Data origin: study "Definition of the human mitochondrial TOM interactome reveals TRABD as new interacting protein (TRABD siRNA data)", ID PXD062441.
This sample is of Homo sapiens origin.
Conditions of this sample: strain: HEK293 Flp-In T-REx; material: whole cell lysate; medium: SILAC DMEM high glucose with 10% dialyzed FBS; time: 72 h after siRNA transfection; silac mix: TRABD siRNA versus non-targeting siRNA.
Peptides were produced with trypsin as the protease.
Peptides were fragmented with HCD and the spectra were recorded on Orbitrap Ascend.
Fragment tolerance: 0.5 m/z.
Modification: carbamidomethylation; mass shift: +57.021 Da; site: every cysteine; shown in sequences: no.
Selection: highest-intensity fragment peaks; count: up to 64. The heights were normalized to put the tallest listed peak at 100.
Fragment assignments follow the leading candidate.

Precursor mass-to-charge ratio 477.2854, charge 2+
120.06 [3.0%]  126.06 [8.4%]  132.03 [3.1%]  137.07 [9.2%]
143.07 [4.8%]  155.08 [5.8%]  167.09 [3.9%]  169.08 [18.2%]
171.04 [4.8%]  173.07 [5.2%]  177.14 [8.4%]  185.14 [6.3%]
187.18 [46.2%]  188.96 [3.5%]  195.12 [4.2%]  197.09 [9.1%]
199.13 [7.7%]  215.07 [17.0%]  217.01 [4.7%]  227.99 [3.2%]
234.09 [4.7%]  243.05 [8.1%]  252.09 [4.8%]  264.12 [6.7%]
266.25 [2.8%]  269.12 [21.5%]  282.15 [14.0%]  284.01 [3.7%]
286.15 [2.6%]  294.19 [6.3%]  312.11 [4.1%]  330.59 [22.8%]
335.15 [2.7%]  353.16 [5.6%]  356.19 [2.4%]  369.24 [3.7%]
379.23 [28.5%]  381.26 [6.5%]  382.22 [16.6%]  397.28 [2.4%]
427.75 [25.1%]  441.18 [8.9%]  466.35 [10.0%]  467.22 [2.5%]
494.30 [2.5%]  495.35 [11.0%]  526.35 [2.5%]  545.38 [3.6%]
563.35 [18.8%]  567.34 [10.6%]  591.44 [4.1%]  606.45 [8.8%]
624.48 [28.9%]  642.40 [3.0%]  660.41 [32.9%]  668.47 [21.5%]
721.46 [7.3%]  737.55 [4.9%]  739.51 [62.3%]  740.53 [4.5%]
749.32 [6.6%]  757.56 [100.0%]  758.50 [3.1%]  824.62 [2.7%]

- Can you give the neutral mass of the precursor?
  With 1.00728 as the proton mass, (m/z − 1.00728) × 2 = 952.556 Da.

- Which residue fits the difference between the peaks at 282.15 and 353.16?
  With a residue mass of 71.04, alanine (A) matches the gap of 71.01.

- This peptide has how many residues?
  9 residues long.

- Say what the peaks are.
  185.14 → y1
282.15 → y2
353.16 → y3
466.35 → y4
567.34 → y5
668.47 → y6
739.51 → y7
215.07 → b2
286.15 → b3
167.09 → y1-18
264.12 → y2-18
721.46 → y7-18
197.09 → b2-18
369.24 → b4-18
187.18 → a2
467.22 → y4+i
740.53 → y7+i

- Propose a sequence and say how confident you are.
  TLATTLAPR(+10) - 99%

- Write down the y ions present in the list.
  y1, y2, y3, y4, y5, y6 and y7.

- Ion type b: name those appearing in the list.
  b2 and b3.

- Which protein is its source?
  HEAT repeat-containing protein 1 (HEATR1, Q9H583), residues 1812 to 1820.